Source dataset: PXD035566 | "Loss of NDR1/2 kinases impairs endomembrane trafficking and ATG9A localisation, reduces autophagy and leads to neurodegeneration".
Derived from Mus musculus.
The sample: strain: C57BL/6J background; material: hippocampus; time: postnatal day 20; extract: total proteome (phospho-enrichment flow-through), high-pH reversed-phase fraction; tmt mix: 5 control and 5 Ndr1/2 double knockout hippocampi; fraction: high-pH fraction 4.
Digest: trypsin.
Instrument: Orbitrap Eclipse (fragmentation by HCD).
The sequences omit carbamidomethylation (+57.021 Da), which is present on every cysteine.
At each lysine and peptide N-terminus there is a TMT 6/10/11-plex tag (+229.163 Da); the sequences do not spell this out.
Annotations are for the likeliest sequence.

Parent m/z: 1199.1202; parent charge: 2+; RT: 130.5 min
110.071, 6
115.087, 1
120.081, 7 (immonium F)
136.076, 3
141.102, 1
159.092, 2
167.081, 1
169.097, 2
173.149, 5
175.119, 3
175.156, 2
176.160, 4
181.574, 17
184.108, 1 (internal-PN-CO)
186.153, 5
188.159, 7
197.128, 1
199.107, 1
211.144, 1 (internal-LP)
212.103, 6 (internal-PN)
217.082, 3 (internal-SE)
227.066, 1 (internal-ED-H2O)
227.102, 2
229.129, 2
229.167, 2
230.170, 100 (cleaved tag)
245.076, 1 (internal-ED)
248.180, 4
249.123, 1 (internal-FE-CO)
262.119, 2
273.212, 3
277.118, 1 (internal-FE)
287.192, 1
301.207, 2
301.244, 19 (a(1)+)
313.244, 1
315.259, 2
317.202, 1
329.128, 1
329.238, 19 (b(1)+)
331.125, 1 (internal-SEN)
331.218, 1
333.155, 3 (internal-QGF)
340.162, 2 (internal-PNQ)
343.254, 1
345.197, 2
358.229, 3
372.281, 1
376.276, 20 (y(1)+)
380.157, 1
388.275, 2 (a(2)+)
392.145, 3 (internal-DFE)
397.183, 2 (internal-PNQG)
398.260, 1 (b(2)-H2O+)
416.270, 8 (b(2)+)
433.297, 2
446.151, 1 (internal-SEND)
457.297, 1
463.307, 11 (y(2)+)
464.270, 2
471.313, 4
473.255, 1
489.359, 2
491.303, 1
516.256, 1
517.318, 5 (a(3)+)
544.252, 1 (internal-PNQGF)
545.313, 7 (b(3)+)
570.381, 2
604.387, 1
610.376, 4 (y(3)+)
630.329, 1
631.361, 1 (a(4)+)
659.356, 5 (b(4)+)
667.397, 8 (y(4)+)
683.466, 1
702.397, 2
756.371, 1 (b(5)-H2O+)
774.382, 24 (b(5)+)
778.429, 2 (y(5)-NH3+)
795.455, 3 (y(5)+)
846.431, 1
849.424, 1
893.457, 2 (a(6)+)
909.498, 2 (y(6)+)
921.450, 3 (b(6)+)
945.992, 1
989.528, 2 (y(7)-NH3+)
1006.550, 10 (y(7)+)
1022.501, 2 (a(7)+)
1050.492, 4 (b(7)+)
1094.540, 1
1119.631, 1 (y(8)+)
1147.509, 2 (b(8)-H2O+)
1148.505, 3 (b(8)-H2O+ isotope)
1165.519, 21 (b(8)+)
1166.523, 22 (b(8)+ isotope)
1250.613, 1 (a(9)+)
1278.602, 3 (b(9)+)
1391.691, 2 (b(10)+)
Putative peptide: VSENDFEDLLPNQGFSK (99%)
Mods: only the fixed ones; Calculated monoisotopic mass: 2396.2266 Da; Precursor mass error: -0.3 ppm; Share of listed intensity explained: 75%; Cleavages seen: 16 of 16; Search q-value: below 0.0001; Species: Mus musculus; Measured neutral mass: 2396.226 Da